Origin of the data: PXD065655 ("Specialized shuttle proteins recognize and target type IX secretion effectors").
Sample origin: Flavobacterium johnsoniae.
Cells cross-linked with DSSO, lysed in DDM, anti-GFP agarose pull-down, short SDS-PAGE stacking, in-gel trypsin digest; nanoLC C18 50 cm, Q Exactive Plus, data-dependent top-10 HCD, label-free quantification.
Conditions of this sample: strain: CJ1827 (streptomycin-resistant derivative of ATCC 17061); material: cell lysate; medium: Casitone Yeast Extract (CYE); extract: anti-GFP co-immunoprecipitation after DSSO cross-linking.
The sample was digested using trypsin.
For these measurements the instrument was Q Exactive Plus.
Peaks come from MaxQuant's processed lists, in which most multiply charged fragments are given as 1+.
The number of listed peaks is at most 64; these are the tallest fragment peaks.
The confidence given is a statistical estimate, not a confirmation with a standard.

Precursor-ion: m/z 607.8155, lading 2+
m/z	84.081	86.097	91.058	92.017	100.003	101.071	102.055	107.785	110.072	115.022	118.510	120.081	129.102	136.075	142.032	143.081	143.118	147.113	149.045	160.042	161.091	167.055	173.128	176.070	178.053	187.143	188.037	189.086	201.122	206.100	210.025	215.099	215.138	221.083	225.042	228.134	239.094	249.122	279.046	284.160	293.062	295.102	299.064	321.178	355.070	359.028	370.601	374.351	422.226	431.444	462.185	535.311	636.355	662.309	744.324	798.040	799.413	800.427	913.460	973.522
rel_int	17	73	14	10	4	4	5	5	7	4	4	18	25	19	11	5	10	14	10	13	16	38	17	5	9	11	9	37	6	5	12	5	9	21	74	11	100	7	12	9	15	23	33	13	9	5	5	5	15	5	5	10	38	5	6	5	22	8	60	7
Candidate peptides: {"TSLNYTITSSK": "99%"}
Modifications: none
Precursor mass error: -2.1 ppm
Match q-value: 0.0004
Taxon: Flavobacterium johnsoniae
Observed mass: 1213.616 Da
Order taken from the database: T1-S2
Interpreted peaks: y1 = 147.113; y3 = 321.178; y4 = 422.226; y5 = 535.311; y6 = 636.355; y7 = 799.413; y8 = 913.460; b2 = 189.086; y1-H2O = 129.102; b3-H2O = 284.160; b6-H2O = 662.309; a2 = 161.091; imm. K-NH3 = 84.081; imm. L/I = 86.097; imm. Y = 136.075